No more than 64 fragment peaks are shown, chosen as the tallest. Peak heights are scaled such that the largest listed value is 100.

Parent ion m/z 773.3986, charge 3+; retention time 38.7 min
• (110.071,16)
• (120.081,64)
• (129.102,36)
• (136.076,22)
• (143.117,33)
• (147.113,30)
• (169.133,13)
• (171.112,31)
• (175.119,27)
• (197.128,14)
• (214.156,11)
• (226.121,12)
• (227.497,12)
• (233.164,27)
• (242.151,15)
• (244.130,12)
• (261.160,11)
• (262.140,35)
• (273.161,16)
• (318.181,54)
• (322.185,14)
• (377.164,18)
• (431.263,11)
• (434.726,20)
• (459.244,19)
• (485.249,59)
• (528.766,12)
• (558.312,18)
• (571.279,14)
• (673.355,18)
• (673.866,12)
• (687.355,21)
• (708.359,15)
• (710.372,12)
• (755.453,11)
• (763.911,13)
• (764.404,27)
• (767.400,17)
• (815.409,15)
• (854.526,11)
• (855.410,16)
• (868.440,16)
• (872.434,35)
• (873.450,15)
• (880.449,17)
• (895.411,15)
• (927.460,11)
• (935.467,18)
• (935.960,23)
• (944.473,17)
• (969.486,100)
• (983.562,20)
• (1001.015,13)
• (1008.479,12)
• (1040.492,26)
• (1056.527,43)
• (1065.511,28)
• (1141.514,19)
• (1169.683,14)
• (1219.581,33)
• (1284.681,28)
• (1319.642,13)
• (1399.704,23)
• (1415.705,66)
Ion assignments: [(175.119, "y1"), (322.185, "y2"), (459.244, "y3"), (558.312, "y4"), (687.355, "y5"), (815.409, "y6"), (872.434, "y7"), (969.486, "y8"), (485.249, "y8^2+"), (1056.527, "y9"), (528.766, "y9^2+"), (1219.581, "y10"), (1415.705, "y12"), (708.359, "y12^2+"), (880.449, "y15^2+"), (944.473, "y16^2+"), (1001.015, "y17^2+"), (171.112, "b2"), (318.181, "b3"), (431.263, "b4"), (855.410, "y7-NH3"), (935.467, "y16-H2O^2+"), (935.960, "y16-NH3^2+"), (143.117, "a2"), (767.400, "parent-H2O^3+"), (169.133, "int PV-CO"), (197.128, "int PV"), (214.156, "int IQ-CO"), (233.164, "int IF-CO"), (242.151, "int IQ"), (244.130, "int DK"), (261.160, "int IF"), (110.071, "imm. H"), (120.081, "imm. F"), (136.076, "imm. Y")]
Likeliest peptide: GIFIQTDKPVYSPGQEVHFR
Probability: 99%
Calculated monoisotopic mass: 2317.1855 Da
Precursor error: -5.0 ppm
Matched intensity: 63%
Cleavages seen: 15 of 19
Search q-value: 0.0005
Protein match: Alpha-2-macroglobulin like 1 (A2ML1, F1MB32)
Residues: 123-142
Species: Bos taurus
Observed mass: 2317.174 Da
Order not fixed by the main ion series: G1-I2, T6-K8, P9-V10

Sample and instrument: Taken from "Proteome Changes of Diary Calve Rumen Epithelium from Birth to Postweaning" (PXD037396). The sample comes from Bos taurus. Recorded for this sample: strain: Holstein; material: rumen epithelium. The digestion used trypsin. Precursors were fragmented using HCD; instrument: Q Exactive HF.